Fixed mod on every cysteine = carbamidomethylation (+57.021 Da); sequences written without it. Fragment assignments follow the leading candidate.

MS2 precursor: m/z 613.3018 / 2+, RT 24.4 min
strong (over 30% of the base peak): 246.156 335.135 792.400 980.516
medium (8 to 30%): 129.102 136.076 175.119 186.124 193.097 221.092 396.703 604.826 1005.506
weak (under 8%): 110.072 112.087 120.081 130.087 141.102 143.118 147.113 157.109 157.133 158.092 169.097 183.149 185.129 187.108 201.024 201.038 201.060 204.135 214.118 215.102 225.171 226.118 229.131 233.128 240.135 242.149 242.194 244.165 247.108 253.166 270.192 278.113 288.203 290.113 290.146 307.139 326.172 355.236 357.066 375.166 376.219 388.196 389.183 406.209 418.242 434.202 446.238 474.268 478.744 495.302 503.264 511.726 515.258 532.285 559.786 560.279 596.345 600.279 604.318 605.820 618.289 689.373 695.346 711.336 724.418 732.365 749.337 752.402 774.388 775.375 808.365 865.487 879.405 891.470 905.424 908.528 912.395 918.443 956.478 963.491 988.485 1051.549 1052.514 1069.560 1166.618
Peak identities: 175.119 is y1 +R, 290.146 is y2 +D, 418.242 is y3 +K, 532.285 is y4 +N, 695.346 is y5 +Y, 792.400 is y6 +P, 396.703 is y6++, 891.470 is y7 +V, 446.238 is y7++, 1005.506 is y8 +N, 503.264 is y8++, 221.092 is b2 +GY, 335.135 is b3 +N, 434.202 is b4 +V, 808.365 is b7 +PYN, 157.109 is y1-H2O, 158.092 is y1-NH3, 515.258 is y4-NH3, 774.388 is y6-H2O, 775.375 is y6-NH3, 988.485 is y8-NH3, 918.443 is b8-H2O, 193.097 is a2, 307.139 is a3, 406.209 is a4, 186.124 is int. NV-CO, 214.118 is int. NV, 278.113 is int. YN, 375.166 is int. PYN, 618.289 is int. PYNKD, 112.087 is imm(R-NH3), 136.076 is imm(Y)
ID: GYNVPYNKDR
Confidence: 0.99
Could also be: nothing close
Mods: none
Observed mass: 1224.589 Da
Residues whose order the peaks leave open: G1-Y2

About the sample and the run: Sample species: Tenebrio molitor. The sample: material: ovary; time: 1 days post-eclosion. The proteins had been digested by trypsin. Peptides were fragmented with HCD and the spectra were recorded on Q Exactive HF.